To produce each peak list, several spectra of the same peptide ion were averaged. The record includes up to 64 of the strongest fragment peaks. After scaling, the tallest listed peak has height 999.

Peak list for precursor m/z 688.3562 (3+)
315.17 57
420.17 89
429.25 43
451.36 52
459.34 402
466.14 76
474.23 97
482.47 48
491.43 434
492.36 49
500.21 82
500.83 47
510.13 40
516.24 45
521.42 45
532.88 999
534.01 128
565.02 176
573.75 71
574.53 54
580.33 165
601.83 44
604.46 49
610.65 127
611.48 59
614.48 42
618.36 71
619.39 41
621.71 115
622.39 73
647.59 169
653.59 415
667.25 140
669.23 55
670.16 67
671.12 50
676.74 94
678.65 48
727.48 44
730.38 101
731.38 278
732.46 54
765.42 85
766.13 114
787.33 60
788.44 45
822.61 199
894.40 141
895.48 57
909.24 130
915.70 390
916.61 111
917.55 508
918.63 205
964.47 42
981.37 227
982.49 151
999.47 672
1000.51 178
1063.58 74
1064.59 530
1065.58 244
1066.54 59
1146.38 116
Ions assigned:
  420.17 y3 +WQS
  730.38 y6 +PVN
  787.33 y7 +G
  999.47 y9 +PD
  1146.38 y10 +F
  618.36 b3 +(itraq8)-EIA
  731.38 b4 +L
  917.55 b5 +W
  459.34 b5²⁺
  1064.59 b6 +F
  532.88 b6²⁺
  667.25 b9²⁺ +PDG
  765.42 b11²⁺ +PV
  822.61 b12²⁺ +N
  915.70 b13²⁺ +W
  516.24 y4-H2O
  981.37 y9-H2O
  732.46 b4 iso1
  918.63 b5 iso1
  982.49 y9-H2O iso1
  1000.51 y9 iso1
  1065.58 b6 iso1
Peptide matches: {"(itraq8)-EIALWFPDGPVNWQS": "very high"}
Molecular formula: C91[13C]7H139N22[15N]O26; Share of listed intensity explained: 59%; Protein: Nucleoside diphosphate kinase 1 (NDK1, P39207); Position in protein: 126-140

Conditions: This one is from Arabidopsis thaliana. The spectra were recorded with CID fragmentation. The fragment scans are low resolution (about ±0.5 m/z).